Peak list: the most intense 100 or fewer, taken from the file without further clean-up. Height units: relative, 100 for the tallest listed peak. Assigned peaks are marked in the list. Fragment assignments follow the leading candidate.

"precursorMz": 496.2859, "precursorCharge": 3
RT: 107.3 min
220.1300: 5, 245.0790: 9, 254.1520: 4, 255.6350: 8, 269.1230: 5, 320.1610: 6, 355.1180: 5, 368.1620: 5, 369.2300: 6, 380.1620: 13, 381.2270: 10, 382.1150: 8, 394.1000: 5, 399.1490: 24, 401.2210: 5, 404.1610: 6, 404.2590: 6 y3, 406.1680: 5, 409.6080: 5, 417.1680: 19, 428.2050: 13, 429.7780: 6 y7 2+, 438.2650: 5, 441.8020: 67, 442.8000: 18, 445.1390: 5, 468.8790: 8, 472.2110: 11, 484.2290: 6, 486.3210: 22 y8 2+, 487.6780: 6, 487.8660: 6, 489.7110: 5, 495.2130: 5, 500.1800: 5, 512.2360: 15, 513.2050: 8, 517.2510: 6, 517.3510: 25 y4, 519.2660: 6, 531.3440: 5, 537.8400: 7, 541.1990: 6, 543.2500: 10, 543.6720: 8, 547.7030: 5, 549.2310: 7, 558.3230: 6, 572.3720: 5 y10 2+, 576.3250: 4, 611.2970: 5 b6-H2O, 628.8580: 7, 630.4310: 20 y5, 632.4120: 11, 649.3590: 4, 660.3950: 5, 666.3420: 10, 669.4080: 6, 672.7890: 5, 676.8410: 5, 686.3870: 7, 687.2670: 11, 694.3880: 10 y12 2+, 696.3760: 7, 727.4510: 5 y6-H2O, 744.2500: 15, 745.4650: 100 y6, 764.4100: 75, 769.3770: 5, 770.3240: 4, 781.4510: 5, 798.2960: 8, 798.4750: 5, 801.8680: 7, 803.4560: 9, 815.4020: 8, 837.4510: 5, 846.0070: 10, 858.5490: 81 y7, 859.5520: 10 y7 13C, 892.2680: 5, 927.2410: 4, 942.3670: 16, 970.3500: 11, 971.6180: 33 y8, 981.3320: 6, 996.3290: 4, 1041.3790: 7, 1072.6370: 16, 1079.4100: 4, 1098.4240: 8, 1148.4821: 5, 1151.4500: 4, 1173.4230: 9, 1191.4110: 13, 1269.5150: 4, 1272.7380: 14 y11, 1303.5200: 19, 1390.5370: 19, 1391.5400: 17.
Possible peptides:
1. VDEATIIDILTKR - 0.99
Mods: none; Molecular formula: C65H115N17O22; Theoretical neutral mass: 1485.8403 Da; Matched intensity: 30%; Bond coverage: 9 of 12; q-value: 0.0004; Organism: Homo sapiens; Precursor neutral mass: 1485.836 Da; Specificity: one end was not made by the enzyme

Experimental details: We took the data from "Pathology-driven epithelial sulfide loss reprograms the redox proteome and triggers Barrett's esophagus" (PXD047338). The sample derives from Homo sapiens. Recorded for this sample: material: esophageal biopsy. Enzymatic digestion was performed using trypsin. The spectra were recorded on timsTOF Pro 2.